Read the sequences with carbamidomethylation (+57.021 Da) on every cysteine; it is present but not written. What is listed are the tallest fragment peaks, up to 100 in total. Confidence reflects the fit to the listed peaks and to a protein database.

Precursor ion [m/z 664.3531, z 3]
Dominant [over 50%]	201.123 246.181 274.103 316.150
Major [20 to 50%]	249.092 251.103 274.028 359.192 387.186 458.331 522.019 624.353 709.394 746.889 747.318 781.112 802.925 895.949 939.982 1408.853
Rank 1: ISDAIEDGSFLRNDVLVK [90%]
Chemical formula: C87H143N23O30
Calculated mass: 1990.0371 Da
Explained intensity: 56%
Bonds covered: 6 of 17
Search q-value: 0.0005
From protein: 2,3-bisphosphoglycerate-independent phosphoglycerate mutase (gpmI, B1XJ47)
Annotation:
b2 201.12
SDA internal 274.10
y2 246.18
b3 316.15
y14^2 802.93
y11^2 624.35
a4 359.19
b4 387.19
y4 458.33

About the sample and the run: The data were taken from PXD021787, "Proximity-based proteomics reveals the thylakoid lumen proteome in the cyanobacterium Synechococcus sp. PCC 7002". Species in the dataset: Synechococcus sp. and Picosynechococcus sp. PCC 7002. The sample: strain: PCC 7002; material: cells; medium: A+ medium, 37 °C, continuous light; treatment: biotin-phenol 2.5 mM 30 min then H2O2 10 mM 1 min (APEX2 labelling); extract: streptavidin enrichment of biotinylated proteins, on-bead trypsin digest. Proteolysis was carried out with trypsin. Analysis was carried out on Q Exactive HF-X. Fragment peaks have been charge-reduced to 1+ wherever their charge could be determined.